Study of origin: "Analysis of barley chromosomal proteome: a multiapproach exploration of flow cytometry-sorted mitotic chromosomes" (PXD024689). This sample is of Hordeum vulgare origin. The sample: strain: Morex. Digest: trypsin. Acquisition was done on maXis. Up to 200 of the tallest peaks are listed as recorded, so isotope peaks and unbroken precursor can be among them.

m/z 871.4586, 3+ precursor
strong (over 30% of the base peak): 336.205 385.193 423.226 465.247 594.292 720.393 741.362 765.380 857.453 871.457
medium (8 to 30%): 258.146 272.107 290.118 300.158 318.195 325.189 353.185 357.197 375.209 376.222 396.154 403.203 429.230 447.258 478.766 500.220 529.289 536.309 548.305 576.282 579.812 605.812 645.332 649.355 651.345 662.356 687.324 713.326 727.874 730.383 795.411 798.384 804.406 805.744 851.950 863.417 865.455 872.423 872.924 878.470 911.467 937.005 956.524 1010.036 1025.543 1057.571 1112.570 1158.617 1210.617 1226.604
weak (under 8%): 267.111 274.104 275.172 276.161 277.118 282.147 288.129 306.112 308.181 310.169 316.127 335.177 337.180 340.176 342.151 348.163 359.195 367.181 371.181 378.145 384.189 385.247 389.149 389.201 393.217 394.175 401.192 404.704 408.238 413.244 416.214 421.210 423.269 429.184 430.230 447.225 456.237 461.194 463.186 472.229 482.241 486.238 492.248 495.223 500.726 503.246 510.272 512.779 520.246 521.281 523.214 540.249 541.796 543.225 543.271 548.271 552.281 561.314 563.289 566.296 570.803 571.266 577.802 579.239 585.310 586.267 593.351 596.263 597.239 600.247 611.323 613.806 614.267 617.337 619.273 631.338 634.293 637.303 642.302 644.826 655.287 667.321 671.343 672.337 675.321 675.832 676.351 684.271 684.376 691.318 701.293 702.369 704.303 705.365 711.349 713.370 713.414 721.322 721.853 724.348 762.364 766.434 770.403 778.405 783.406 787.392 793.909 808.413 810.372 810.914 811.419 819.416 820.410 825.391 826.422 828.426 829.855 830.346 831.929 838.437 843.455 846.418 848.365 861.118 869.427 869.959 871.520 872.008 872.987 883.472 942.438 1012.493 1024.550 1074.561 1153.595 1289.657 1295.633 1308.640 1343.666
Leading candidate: VVHEEFGILEGLMTTVHATTATQK
Conf.: high, 99%
Runners-up: none close
Modifications: none | Theoretical neutral mass: 2611.3316 Da | Mass error: +8.6 ppm | Intensity explained: 51% | Order not shown by the fragments: V2-H3, Q23-K24
Ion assignments: 258.15 is y(2)-NH3 | 267.11 is int(HE) | 275.17 is y(2) | 277.12 is int(EF) | 282.15 is int(LEG-H2O) | 300.16 is int(LEG) | 318.20 is b(3)-H2O | 336.21 is b(3) | 359.20 is y(3)-NH3 | 371.18 is b(6)++ | 376.22 is y(3) | 378.15 is int(HEE-H2O) | 396.15 is int(HEE) | 403.20 is int(GLMT) | 413.24 is int(GILE) | 429.23 is y(8)++ | 447.23 is int(EFGI) | 447.26 is y(4) | 456.24 is b(8)++ | 463.19 is int(EEFG) | 465.25 is b(4) | 478.77 is y(9)++ | 495.22 is int(VHEE) | 512.78 is b(9)++ | 529.29 is y(10)++ | 543.23 is int(HEEF) | 548.31 is y(5) | 566.30 is a(5) | 570.80 is y(11)-H2O++ | 576.28 is b(5)-H2O | 579.81 is y(11)++ | 594.29 is b(5) | 605.81 is b(11)++ | 631.34 is y(6)-H2O | 645.33 is y(12)++ | 649.36 is y(6) | 662.36 is b(12)++ | 713.37 is a(6) | 720.39 is y(7) | 727.87 is b(13)++ | 730.38 is y(14)++ | 741.36 is b(6) | 778.41 is b(14)++ | 798.38 is b(7) | 838.44 is y(23)+++ | 857.45 is y(8) | 865.46 is precursor-H2O+++ | 871.46 is precursor+++ | 883.47 is a(8) | 911.47 is b(8) | 956.52 is y(9) | 1010.04 is y(19)++ | 1024.55 is b(9) | 1057.57 is y(10) | 1074.56 is y(20)++ | 1153.60 is b(10) | 1158.62 is y(11) | 1210.62 is b(11) | 1289.66 is y(12)